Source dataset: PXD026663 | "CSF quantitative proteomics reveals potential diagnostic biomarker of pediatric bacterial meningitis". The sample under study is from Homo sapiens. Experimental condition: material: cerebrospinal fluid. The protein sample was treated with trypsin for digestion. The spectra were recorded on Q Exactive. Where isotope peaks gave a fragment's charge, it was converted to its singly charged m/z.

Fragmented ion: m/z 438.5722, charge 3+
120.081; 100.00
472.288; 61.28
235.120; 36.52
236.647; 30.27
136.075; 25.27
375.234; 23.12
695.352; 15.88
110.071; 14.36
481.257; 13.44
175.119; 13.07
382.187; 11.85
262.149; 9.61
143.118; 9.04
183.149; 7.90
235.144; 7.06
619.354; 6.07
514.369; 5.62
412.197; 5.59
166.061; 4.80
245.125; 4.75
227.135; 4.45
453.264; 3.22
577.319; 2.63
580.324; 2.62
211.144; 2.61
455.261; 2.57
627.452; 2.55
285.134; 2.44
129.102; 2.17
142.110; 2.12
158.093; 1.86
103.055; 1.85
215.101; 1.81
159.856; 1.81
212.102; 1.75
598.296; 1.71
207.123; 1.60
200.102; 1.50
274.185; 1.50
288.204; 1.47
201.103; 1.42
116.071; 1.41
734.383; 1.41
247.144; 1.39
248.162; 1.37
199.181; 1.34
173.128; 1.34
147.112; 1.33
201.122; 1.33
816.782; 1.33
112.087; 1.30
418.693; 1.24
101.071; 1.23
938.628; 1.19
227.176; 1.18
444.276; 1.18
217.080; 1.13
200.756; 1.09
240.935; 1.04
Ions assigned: 120.081 F immonium, 472.288 y4, 235.120 b2, 236.647 y4++, 375.234 y3, 695.352 b6, 110.071 H immonium, 481.257 b4, 175.119 y1, 382.187 b3, 262.149 y2, 183.149 internal PL-CO, 619.354 y5, 245.125 y2-NH3, 453.264 a4, 580.324 b5, 211.144 internal PL, 455.261 y4-NH3, 285.134 internal HF, 158.093 y1-NH3, 215.101 internal VD, 207.123 a2, 734.383 y6, 247.144 internal FV, 173.128 internal LS-CO, 201.122 internal LS, 112.087 R-NH3 immonium
Plausible peptides:
  PHFVVDFPLSR (confident, 99%)
PTMs: none
Precursor error: +1.5 ppm
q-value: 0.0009
Source protein: Inter-alpha-trypsin inhibitor heavy chain H5 (ITIH5, Q86UX2)
Taxon: Homo sapiens
Observed mass: 1312.695 Da
Termini: one end was not made by the enzyme
Residues the ladder does not order: P1-H2